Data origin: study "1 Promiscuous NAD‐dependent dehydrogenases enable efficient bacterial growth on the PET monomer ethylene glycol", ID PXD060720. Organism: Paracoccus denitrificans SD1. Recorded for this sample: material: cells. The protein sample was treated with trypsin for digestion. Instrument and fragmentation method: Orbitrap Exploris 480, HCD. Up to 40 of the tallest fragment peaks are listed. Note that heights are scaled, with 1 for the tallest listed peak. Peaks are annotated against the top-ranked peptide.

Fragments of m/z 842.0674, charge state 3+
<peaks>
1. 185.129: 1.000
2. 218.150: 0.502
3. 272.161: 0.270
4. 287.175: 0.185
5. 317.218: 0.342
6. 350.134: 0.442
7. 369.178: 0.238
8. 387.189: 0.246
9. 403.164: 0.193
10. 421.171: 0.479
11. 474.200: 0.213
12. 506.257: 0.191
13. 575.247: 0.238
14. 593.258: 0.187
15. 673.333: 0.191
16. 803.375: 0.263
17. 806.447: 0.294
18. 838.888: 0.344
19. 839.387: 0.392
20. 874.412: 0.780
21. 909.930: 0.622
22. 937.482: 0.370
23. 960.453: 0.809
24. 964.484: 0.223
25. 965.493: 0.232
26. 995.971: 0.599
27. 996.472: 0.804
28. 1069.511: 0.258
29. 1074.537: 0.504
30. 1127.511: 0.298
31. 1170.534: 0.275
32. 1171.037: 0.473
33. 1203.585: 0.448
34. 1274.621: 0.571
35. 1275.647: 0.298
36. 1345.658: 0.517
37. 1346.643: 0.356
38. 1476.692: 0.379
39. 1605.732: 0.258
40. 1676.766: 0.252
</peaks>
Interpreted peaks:
218.150,y2+ +AK
317.218,y3+ +V
806.447,y8+
937.482,y9+ +M
1074.537,y10+ +H
1203.585,y11+ +E
1274.621,y12+ +A
1345.658,y13+ +A
673.333,y13++
1476.692,y14+ +M
1605.732,y15+ +E
803.375,y15++
1676.766,y16+ +A
838.888,y16++
874.412,y17++ +A
909.930,y18++ +A
960.453,y19++ +T
995.971,y20++ +A
1069.511,y21++ +F
1170.534,y23++ +SD
185.129,b2+ +AL
272.161,b3+ +S
387.189,b4+ +D
369.178,b4-H2O+
350.134,internal SDF
403.164,internal AAEM
421.171,internal SDFA
839.387,y16++ M+1
996.472,y20++ M+1
1171.037,y23++ M+1
Suggested sequence: ALSDFATAAAEMAAEHMAAFAEVAK 0.99
Precursor mass error: +1.2 ppm
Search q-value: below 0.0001
Protein match: Phasin (Pden_0959, A1B0M6)
Species: Paracoccus denitrificans
Neutral mass: 2523.180 Da
Order not shown by the fragments: A1-L2, A18-E22, A24-K25